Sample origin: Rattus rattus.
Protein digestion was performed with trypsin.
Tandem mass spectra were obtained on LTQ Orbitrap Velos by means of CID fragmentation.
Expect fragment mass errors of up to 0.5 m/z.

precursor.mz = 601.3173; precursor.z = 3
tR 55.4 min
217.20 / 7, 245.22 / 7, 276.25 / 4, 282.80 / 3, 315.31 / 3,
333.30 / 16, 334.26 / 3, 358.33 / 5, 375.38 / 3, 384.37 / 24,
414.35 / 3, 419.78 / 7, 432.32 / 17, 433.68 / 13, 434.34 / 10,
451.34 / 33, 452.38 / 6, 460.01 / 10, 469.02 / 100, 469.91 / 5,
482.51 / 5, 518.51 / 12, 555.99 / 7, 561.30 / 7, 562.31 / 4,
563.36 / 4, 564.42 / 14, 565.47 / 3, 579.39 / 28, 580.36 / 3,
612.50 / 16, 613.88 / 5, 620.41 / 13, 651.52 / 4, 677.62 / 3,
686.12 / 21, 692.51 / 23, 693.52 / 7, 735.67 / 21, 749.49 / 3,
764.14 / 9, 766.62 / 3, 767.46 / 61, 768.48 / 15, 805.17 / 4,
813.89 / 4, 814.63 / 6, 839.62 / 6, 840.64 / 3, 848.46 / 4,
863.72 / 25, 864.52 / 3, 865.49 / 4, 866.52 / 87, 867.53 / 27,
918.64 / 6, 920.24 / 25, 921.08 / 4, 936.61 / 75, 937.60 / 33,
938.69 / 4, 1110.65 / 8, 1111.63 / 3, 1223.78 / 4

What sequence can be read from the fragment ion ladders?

The precursor sits at m/z 601.3173 with charge 3+, so the neutral mass is 1800.930 Da.

y series | from C-terminus | start H2O + H+ (19.018):
y2 276.25: +257.23 = possibly A + W, or C(+57.02) + P, or E + Q, or R + T
y3 333.30: +57.05 = G
y4 432.32: +99.02 = V
y5 579.39: +147.07 = F
y6 692.51: +113.12 = L/I
y7 839.62: +147.11 = F
y8 936.61: +96.99 = P
Whole peptide (MH+) minus the last y ion: 865.33 = possibly E + K(+304.21), after taking off the terminal +304.21

Reading from the N-terminal end, the b series starts at a proton (1.007):
b1 434.34: +433.33 = E with the terminal +304.21
b2 563.36: +129.02 = E
b4 767.46: +204.10 = possibly F + G, or G + M(+15.99)
b5 866.52: +99.06 = V
b7 1110.65: +244.13 = possibly D + E, or F + P, or L/I + M, or M(+15.99) + P
b8 1223.78: +113.13 = L/I

The steps fix [+304.2054]-EE<204.10>VPFLFVG<257.23>, where a mass stands for residues that they leave open. L is written for L/I.

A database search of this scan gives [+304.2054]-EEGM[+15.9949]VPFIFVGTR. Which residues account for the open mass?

The gap of 204.10 is GM[+15.9949], calculated 204.057.
The gap of 257.23 is TR, calculated 257.149.
Calculated mass 1800.939 Da; observed 1800.930 Da.

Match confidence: 0.99
Peak identities:
276.25	y2
315.31	y3-H2O
333.30	y3
384.37	b4^2
414.35	y4-H2O
432.32	y4
434.34	b1
460.01	y8-H2O^2
469.02	y8^2
482.51	b6^2
518.51	y9^2
555.99	b7^2
561.30	y5-H2O
563.36	b2
579.39	y5
580.36	y5+i
612.50	b8^2
620.41	b3 or y11^2
686.12	b9^2
692.51	y6
693.52	y6+i
735.67	b10^2
749.49	b4-H2O
764.14	b11^2
767.46	b4
768.48	b4+i
814.63	b12^2
839.62	y7
840.64	y7+i
848.46	b5-H2O
866.52	b5
867.53	b5+i
918.64	y8-H2O
936.61	y8
937.60	y8+i
1110.65	b7
1111.63	b7+i
1223.78	b8